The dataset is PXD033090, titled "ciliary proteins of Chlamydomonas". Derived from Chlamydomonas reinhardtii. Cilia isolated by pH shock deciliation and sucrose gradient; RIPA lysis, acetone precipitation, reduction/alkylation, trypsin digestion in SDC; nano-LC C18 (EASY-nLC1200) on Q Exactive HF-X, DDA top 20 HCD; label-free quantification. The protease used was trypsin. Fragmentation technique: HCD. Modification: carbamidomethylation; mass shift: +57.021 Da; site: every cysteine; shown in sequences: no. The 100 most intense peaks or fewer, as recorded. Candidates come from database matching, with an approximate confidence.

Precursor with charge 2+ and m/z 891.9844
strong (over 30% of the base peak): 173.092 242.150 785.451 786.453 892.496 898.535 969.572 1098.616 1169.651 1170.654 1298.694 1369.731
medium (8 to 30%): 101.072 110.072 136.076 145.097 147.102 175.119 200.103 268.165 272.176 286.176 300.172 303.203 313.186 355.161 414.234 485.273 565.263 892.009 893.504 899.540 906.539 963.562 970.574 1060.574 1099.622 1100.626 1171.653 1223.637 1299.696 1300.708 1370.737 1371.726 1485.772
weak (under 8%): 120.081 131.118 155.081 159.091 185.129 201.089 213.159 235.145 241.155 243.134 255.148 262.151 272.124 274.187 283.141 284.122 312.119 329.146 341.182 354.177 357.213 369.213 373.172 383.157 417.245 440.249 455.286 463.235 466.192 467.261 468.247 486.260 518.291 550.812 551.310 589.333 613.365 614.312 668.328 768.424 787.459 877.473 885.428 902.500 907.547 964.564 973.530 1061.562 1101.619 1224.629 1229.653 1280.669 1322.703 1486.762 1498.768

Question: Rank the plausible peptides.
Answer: {"TALQAEAEALPVATIER": "99%"}

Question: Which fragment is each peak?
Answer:
y7 785.451
y11 1169.651
y13 1369.731
y9 969.572
y7 M+1 786.453
y10 1098.616
b2 173.092
y11 M+1 1170.654
y12 1298.694
y8 898.535
LQ internal 242.150
y1 175.119
y13 M+1 1370.737
y12 M+1 1299.696
y10 M+1 1099.622
b3 286.176
y9 M+1 970.574
Q immonium 101.072
y8 M+1 899.540
b4 414.234
ALQ internal 313.186
a2 145.097
y10 M+2 1100.626
y11 M+2 1171.653
b5 485.273
y12 M+2 1300.708
QA internal 200.103
b3-H2O 268.165
QAE internal 329.146
y5 589.333
AE internal 201.089
AL internal 185.129
y7 M+2 787.459
y4 518.291
b5-NH3 468.247
PVAT internal 369.213
b5-H2O 467.261
b9 885.428
b2-H2O 155.081
b6 614.312
y3 417.245
y7-NH3 768.424
b7-NH3 668.328
AEA internal 272.124
IE internal 243.134
Probable co-eluting peptide: WIYVYSAQNTVVVSR, charge 2, m/z 892.97; its peaks: y2 262.151, b2 300.172, b3 463.235, y8 902.500, y10 1060.574, y11 1223.637, y12 1322.703, y13 1485.772